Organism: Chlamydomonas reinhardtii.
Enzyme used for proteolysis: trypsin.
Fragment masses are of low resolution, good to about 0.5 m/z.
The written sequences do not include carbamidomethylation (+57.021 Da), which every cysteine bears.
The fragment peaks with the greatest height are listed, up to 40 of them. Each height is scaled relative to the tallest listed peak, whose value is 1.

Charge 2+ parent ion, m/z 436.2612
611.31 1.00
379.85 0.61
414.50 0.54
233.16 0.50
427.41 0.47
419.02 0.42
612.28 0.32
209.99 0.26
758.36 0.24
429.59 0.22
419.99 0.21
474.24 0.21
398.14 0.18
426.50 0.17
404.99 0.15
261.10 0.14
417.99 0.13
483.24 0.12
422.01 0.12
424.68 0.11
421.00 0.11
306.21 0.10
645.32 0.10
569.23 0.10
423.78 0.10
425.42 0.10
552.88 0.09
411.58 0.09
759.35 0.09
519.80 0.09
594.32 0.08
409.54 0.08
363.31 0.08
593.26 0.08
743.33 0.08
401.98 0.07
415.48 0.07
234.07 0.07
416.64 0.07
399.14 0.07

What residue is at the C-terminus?
It is lysine (K).

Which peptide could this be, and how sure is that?
#1 LFGRPGPK (confidence 98%)

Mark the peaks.
- a2, 233.16
- b2, 261.10
- b7(2+), 363.31
- y7(2+), 379.85
- y4, 398.14
- y4 iso1, 399.14
- p-H2O(2+), 427.41
- b4, 474.24
- y6-H2O, 593.26
- y6-NH3, 594.32
- y6, 611.31
- y6 iso1, 612.28
- y7, 758.36
- y7 iso1, 759.35

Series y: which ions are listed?
y4, y6 and y7.

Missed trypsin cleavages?
None.